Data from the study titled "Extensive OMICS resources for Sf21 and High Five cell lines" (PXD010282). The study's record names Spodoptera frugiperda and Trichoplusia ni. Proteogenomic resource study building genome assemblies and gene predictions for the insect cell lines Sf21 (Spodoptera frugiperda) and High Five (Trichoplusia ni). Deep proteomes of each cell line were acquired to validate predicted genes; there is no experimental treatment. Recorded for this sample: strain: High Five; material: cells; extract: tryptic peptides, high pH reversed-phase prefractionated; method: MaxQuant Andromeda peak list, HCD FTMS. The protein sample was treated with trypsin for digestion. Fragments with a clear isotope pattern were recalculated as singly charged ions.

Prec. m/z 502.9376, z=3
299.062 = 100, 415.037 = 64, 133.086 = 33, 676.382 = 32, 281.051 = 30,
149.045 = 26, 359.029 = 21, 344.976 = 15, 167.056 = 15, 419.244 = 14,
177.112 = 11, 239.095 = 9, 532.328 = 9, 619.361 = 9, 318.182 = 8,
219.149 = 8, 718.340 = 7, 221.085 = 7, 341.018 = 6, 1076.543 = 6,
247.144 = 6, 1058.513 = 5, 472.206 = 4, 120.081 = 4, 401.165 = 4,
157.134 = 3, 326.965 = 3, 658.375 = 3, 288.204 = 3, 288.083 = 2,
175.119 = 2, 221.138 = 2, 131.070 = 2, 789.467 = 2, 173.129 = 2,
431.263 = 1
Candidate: VFAIGDDLGSLMLR
P(correct): 0.99
Mods: none
Matched intensity: 25%
Backbone bonds with an ion: 10 of 13
Order not shown by the fragments: V1-F2, G5-D7
Assignments: 120.081 -> imm(F), 175.119 -> y1, 219.149 -> a2, 247.144 -> b2, 288.083 -> GDD internal, 288.204 -> y2, 318.182 -> b3, 401.165 -> IGDD internal, 419.244 -> y3, 431.263 -> b4, 532.328 -> y4, 619.361 -> y5, 658.375 -> y6-18, 676.382 -> y6, 718.340 -> b7, 789.467 -> y7, 1076.543 -> y10